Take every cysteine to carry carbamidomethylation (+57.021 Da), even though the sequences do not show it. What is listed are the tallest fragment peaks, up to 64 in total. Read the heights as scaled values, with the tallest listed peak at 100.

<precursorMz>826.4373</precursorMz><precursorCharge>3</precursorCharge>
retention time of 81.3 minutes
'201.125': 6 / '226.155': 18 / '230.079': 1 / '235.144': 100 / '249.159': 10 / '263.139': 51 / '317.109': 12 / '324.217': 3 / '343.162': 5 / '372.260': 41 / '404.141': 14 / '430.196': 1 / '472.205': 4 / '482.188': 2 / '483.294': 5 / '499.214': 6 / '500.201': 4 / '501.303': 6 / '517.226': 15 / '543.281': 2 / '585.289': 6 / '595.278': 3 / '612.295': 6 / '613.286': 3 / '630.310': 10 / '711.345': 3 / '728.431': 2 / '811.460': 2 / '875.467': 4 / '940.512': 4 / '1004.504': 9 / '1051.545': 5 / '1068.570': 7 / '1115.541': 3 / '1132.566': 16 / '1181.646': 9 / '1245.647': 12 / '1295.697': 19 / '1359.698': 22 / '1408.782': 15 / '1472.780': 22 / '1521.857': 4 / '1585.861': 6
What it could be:
  VYLSSNDLLLNLQEM[Oxidation]NLEPKK [very strong, 99%]
Modifications: oxidation on M15 | Theoretical neutral mass: 2476.2883 Da | Mass error: +0.7 ppm | Residues the ladder does not order: V1-Y2, S4-L8, N16-L17, P19-K21
Fragment assignments: 372.260 y_3 +PKK; 501.303 y_4 +E; 728.431 y_6 +NL; 875.467 y_7 +M[Oxidation]; 1004.504 y_8 +E; 1132.566 y_9 +Q; 1245.647 y_10 +L; 1359.698 y_11 +N; 1472.780 y_12 +L; 1585.861 y_13 +L; 1051.545 y_18(2+); 263.139 b_2 +VY; 483.294 y_4-18; 940.512 y_8-64; 1068.570 y_9-64; 1115.541 y_9-17; 1181.646 y_10-64; 1295.697 y_11-64; 1408.782 y_12-64; 1521.857 y_13-64; 235.144 a_2; 201.125 internal LS; 226.155 internal PK; 230.079 internal ND; 317.109 internal SND; 343.162 internal NDL; 404.141 internal SSND; 430.196 internal SNDL

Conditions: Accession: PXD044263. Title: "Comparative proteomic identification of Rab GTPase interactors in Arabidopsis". This one is from Arabidopsis thaliana. Conditions of this sample: strain: Col-0; material: roots; treatment: naphthyl acetic acid; dose: 5 µM; time: 3 days after treatment (17 days growth); medium: 0.3x Murashige and Skoog, 1% sucrose, liquid; extract: anti-GFP co-immunoprecipitation of crosslinked microsomes. Enzyme used for proteolysis: trypsin. Instrument for these spectra: Q Exactive.